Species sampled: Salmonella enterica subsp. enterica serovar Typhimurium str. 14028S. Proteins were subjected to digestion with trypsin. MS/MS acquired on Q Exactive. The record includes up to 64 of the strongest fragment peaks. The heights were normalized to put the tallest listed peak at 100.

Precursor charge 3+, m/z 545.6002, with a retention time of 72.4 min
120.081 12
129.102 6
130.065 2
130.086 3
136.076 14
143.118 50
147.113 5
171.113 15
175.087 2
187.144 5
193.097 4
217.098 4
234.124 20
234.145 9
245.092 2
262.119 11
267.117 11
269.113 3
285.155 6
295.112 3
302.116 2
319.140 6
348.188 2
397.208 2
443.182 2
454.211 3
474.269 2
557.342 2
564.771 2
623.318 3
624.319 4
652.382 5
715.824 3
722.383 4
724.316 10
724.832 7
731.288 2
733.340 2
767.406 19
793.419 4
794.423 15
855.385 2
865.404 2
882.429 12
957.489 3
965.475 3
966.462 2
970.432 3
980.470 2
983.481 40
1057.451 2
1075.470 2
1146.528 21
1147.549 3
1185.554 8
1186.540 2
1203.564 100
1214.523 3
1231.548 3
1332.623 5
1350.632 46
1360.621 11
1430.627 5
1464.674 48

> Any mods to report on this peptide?
None.

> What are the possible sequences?
AVNFGYTDDRVYSK, confident

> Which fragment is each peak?
y1 147.11 | y2 234.15 | y3 397.21 | y5 652.38 | y6 767.41 | y7 882.43 | y8 983.48 | y9 1146.53 | y10 1203.56 | y11 1350.63 | y12 1464.67 | b2 171.11 | b3 285.16 | y1-H2O 129.10 | y1-NH3 130.09 | y7-NH3 865.40 | y8-H2O 965.48 | y8-NH3 966.46 | y9-H2O 2+ 564.77 | y10-H2O 1185.55 | y10-NH3 1186.54 | y11-H2O 1332.62 | a2 143.12 | internal NF-CO 234.12 | internal NF 262.12 | internal NFG 319.14 | immonium F 120.08 | immonium Y 136.08
Further peaks fit a co-eluting peptide: MYAVFQSGGK (2+), giving b2 295.11 | y4 348.19 | y6 623.32 | y7 722.38 | y8 793.42